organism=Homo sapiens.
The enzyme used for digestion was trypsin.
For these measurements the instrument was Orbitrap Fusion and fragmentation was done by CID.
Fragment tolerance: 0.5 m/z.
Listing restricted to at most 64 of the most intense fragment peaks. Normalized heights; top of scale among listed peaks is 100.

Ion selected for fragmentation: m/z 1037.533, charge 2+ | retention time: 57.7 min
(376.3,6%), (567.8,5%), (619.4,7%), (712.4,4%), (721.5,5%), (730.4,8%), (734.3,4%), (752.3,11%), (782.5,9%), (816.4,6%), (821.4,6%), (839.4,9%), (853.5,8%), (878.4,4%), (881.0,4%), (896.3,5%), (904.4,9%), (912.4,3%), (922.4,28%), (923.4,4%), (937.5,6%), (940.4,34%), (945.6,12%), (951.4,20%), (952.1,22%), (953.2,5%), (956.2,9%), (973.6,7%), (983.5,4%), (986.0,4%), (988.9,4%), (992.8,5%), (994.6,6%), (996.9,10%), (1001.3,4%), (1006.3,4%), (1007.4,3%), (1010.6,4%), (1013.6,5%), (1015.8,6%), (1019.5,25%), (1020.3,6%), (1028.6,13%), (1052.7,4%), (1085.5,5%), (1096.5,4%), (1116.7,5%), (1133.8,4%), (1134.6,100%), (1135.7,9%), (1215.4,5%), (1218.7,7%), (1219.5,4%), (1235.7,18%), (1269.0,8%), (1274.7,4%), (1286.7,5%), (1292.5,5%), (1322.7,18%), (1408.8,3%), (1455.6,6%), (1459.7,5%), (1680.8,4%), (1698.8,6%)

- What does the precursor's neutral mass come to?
  The m/z less the proton mass (1.00728), all multiplied by 2, is 2073.051 Da.

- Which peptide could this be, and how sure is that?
  LSLEGDHSTPPSAYGSVK(tmt) 0.99

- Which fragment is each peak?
  y1+: 376.3
y4+: 619.4
y12++: 730.4
b7-H2O+: 734.3
b7+: 752.3
y5+: 782.5
y14++: 816.4
b8-H2O+: 821.4
b8+: 839.4
y6+: 853.5
y15++: 881.0
a9+: 912.4
b9-H2O+: 922.4
b9-H2O+ isotope: 923.4
y16++: 937.5
b9+: 940.4
b10-H2O+: 1019.5
b10-H2O+ isotope: 1020.3
parent-H2O++: 1028.6
y9+: 1134.6
y9+ isotope: 1135.7
y10-NH3+: 1218.7
y10-NH3+ isotope: 1219.5
y10+: 1235.7
b13-H2O+: 1274.7
b13+: 1292.5
y11+: 1322.7
b14+: 1455.6
y12+: 1459.7
b17-H2O+: 1680.8
b17+: 1698.8

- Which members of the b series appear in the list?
  b7, b8, b9, b13, b14 and b17.

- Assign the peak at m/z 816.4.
  The peak at m/z 816.4 is y14++: the last 14 residues (GDHSTPPSAYGSVK), charge 2+.

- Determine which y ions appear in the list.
  y1, y4, y5, y6, y9, y10, y11, y12, y14, y15 and y16.